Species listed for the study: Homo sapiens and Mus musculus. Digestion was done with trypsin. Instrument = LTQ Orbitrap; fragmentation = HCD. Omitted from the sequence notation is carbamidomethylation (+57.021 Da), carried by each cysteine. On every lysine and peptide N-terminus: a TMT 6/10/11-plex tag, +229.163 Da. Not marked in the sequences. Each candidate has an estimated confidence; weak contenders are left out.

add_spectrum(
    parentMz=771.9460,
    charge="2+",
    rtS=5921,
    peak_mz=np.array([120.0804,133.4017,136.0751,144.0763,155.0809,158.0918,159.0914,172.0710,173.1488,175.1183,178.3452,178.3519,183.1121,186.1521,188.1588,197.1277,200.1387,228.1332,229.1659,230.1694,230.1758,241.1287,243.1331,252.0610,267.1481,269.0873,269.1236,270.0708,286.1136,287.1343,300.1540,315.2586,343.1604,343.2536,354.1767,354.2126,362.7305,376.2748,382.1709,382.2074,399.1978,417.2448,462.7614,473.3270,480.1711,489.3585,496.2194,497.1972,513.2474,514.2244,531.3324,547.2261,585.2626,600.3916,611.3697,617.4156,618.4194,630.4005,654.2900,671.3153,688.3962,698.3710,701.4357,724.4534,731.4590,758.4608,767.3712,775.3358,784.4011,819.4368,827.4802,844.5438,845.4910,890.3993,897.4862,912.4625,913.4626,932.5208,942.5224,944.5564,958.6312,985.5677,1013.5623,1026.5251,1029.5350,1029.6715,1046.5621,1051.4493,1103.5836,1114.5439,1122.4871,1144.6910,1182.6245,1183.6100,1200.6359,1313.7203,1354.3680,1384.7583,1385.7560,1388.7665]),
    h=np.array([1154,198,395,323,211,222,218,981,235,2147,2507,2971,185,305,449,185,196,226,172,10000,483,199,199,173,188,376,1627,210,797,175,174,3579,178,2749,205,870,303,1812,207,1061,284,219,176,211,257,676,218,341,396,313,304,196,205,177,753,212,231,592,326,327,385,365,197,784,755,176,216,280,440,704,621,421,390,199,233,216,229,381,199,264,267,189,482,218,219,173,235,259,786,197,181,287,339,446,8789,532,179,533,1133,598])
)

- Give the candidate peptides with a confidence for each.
  * IPGNIMSALLER - confident, 99%

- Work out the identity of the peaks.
  - whole tag, 230.1694
- y11, 1200.6359
- a1, 315.2586
- b1, 343.2536
- y1, 175.1183
- internal PGN, 269.1236
- internal PGNI, 382.2074
- y10, 1103.5836
- b5, 724.4534
- b4, 611.3697
- y7, 819.4368
- b8, 1013.5623
- y11-NH3, 1183.6100
- internal PGNIM, 513.2474
- y6, 688.3962
- y8, 932.5208
- y11-H2O, 1182.6245
- y9, 1046.5621
- y1-NH3, 158.0918
- y9-NH3, 1029.5350
- y3, 417.2448
- b7, 942.5224
- a8, 985.5677
- y2-NH3, 287.1343

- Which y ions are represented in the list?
  y1, y3, y6, y7, y8, y9, y10 and y11.

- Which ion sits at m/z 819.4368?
  The ion y7 accounts for m/z 819.4368: the last 7 residues (MSALLER), charge 1+.